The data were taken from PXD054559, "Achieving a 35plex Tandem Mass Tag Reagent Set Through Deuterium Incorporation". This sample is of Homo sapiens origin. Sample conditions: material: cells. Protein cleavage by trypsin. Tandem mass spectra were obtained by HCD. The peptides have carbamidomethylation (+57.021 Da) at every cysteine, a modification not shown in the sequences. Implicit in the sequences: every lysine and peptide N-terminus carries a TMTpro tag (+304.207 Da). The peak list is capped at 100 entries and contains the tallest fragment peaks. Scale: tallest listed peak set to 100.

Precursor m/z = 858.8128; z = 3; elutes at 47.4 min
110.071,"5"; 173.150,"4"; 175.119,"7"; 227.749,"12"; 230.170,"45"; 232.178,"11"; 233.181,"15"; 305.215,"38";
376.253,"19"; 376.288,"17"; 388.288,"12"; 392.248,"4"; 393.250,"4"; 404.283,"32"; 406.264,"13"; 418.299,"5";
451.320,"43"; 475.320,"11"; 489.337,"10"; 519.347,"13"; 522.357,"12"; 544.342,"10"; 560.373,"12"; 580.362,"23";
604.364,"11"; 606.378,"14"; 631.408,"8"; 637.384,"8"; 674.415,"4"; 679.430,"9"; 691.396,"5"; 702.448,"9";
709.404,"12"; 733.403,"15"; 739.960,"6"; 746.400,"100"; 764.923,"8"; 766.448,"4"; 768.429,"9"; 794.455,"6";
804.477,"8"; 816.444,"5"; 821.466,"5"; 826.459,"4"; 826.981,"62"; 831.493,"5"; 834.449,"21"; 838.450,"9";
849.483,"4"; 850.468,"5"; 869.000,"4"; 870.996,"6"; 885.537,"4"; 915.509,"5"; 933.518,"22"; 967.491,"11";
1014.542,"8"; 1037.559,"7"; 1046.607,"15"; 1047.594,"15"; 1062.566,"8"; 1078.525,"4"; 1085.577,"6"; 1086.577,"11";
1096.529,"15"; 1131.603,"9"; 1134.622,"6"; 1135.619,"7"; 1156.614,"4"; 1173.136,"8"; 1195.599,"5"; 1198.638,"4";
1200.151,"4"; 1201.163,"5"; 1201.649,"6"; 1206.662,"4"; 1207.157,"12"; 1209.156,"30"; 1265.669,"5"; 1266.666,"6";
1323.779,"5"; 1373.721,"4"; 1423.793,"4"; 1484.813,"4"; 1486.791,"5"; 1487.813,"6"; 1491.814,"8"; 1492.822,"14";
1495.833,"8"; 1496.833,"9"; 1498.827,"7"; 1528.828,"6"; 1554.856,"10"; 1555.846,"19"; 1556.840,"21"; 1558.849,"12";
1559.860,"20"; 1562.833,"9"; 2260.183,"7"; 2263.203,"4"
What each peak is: 451.320 = y1; 580.362 = y2; 709.404 = y3; 838.450 = y4; 967.491 = y5; 1096.529 = y6; 1528.828 = y7; 764.923 = y7++; 821.466 = y8++; 870.996 = y9++; 404.283 = b1; 475.320 = b2; 604.364 = b3; 733.403 = b4; 834.449 = b5; 933.518 = b6; 1046.607 = b7; 739.960 = b8++; 804.477 = b9++; 869.000 = b10++; 1062.566 = b13++; 691.396 = y3-H2O; 1078.525 = y6-H2O; 816.444 = b5-H2O; 915.509 = b6-H2O; 376.288 = a1; 305.215 = tag ion
Assignment: VAEETVIKEEEEEK [99%]
Mods: only the fixed ones | Mass error: -3.6 ppm | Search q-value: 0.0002